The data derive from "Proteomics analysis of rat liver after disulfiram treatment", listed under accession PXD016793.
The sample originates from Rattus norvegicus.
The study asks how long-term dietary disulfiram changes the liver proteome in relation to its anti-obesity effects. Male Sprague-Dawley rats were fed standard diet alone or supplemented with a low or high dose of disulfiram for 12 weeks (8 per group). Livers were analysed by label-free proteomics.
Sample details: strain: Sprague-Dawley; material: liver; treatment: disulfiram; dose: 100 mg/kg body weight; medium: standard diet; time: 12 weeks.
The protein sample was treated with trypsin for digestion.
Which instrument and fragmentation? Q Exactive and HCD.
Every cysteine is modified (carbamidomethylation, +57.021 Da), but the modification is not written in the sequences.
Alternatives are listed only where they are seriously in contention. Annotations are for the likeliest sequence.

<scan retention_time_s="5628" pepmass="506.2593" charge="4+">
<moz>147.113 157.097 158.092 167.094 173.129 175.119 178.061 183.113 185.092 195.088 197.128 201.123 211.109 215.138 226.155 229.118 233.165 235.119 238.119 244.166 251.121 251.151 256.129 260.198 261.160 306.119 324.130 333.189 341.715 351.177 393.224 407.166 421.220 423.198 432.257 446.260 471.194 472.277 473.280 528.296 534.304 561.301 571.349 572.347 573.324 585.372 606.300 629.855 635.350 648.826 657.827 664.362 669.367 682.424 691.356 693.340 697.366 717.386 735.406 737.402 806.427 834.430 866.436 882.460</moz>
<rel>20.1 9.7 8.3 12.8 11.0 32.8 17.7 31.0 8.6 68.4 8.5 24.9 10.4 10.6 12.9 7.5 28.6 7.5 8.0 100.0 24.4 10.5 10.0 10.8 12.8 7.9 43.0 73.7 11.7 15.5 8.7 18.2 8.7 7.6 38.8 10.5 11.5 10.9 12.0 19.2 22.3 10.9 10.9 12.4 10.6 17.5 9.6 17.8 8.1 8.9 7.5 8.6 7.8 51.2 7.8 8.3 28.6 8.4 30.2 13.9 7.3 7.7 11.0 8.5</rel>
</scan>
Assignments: [(175.119, "y1"), (333.189, "y3"), (432.257, "y4"), (561.301, "y5"), (866.436, "y8"), (351.177, "b3"), (693.340, "b6"), (657.827, "b12^2"), (158.092, "y1-NH3"), (648.826, "b12-H2O^2")]
Plausible peptides:
1) NVHINDNVLHSAFEVGTR 90%
Mods: none
Formula: C87H136N28O28
Monoisotopic mass: 2021.0079 Da
Precursor error: +0.1 ppm
Intensity explained: 19%
Bonds covered: 8 of 17
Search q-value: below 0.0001
Protein match: GDP-L-fucose synthase (Gfus, G3V762)
Location: 90-107
Organism: Rattus norvegicus
Stretches of unproven order: N1-H3, I4-D6, N7-H10, S11-A12, G16-T17
Apparently also in the isolation window: GHEVTVLKPSAYYVLDPK, charge 4, m/z 504.78; its peaks: y1 147.113, b2 195.088, y2 244.166, b3 324.130, b4 423.198, y4 472.277, y5 571.349